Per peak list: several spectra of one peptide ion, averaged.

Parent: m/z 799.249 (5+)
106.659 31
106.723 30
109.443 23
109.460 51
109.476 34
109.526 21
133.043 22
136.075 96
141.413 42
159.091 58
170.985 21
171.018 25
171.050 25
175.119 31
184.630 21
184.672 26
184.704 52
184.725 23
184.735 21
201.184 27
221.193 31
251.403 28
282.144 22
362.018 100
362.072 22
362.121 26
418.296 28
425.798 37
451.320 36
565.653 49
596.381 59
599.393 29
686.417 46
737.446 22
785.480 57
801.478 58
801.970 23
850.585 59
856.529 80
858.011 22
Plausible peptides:
1. (+304.21)-LK(+304.21)PPFPANAGLYGC(+57.02)PTTVTNVETVAVSPTILR: 0.90
Chemical formula: C167[13C]14H295N45[15N]2O51S
Calculated mass: 3991.2066 Da
Bonds covered: 11 of 31
Protein: NADH dehydrogenase [ubiquinone] flavoprotein 1, mitochondrial (At5g08530, Q9FNN5)
Order not fixed by the main ion series: P3-F5, P6-N8, A9-G10, Y12-V24, P28-L31
What each peak is:
106.659 31 n/a
106.723 30 n/a
109.443 23 n/a
109.460 51 n/a
109.476 34 n/a
109.526 21 n/a
133.043 22 Imm-C(cam)
136.075 96 Imm-Y
141.413 42 n/a
159.091 58 n/a
170.985 21 n/a
171.018 25 n/a
171.050 25 n/a
175.119 31 y1
184.630 21 n/a
184.672 26 n/a
184.704 52 n/a
184.725 23 n/a
184.735 21 n/a
201.184 27 n/a
221.193 31 n/a
251.403 28 n/a
282.144 22 n/a
362.018 100 n/a
362.072 22 n/a
362.121 26 n/a
418.296 28 b1
425.798 37 b2 2+
451.320 36 n/a
565.653 49 n/a
596.381 59 b5 2+
599.393 29 y5
686.417 46 y6
737.446 22 b8 2+
785.480 57 y7
801.478 58 b10 2+
801.970 23 b10 2+ M+1
850.585 59 b2
856.529 80 y8
858.011 22 b11 2+

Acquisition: Species of origin: Arabidopsis thaliana. Fragmentation | HCD.